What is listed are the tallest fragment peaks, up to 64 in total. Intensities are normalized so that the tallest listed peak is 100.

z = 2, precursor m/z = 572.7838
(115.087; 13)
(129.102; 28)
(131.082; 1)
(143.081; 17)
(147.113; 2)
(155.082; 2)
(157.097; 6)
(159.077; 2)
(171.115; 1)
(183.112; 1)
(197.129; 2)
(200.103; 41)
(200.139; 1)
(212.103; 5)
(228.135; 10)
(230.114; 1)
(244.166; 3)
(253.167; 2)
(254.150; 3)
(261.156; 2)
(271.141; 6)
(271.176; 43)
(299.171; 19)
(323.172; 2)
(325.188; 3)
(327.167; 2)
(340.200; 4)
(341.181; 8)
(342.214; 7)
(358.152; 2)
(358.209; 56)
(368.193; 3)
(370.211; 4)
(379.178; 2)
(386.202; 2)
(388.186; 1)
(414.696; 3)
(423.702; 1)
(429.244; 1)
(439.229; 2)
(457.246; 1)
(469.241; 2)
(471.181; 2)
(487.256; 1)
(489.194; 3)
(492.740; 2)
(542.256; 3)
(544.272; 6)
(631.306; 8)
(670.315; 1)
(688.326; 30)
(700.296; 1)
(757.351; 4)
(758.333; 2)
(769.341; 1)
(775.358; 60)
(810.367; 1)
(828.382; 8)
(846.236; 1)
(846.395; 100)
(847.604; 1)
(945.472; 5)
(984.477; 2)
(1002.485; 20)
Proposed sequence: AAGVASGSGEPNK
Conf.: almost certain, 99%
Mods: none | Precursor mass error: +0.9 ppm | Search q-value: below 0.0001 | Precursor neutral mass: 1143.553 Da | Residues the ladder does not order: none
Peaks accounted for:
147.113	y1
261.156	y2
358.209	y3
487.256	y4
544.272	y5
631.306	y6
688.326	y7
775.358	y8
388.186	y8 2+
846.395	y9
423.702	y9 2+
945.472	y10
1002.485	y11
143.081	b2
200.103	b3
299.171	b4
370.211	b5
457.246	b6
129.102	y1-H2O
340.200	y3-H2O
341.181	y3-NH3
469.241	y4-H2O
670.315	y7-H2O
757.351	y8-H2O
758.333	y8-NH3
379.178	y8-H2O 2+
828.382	y9-H2O
414.696	y9-H2O 2+
984.477	y11-H2O
492.740	y11-H2O 2+
439.229	b6-H2O
769.341	b10-H2O
115.087	a2
271.176	a4
342.214	a5
429.244	a6
131.082	int(AS-CO)
157.097	int(GV)
159.077	int(AS)
171.115	int(VA)
212.103	int(PN)
228.135	int(AGV)

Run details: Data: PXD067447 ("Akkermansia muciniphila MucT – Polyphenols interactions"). Organism of origin: Akkermansia muciniphila ATCC BAA-835. Conditions of this sample: strain: MucT (ATCC BAA-835); material: cells; medium: basal medium; treatment: vehicle control; time: 12 h. Enzyme used for proteolysis: trypsin. Instrument and fragmentation method: Orbitrap Exploris 480, HCD.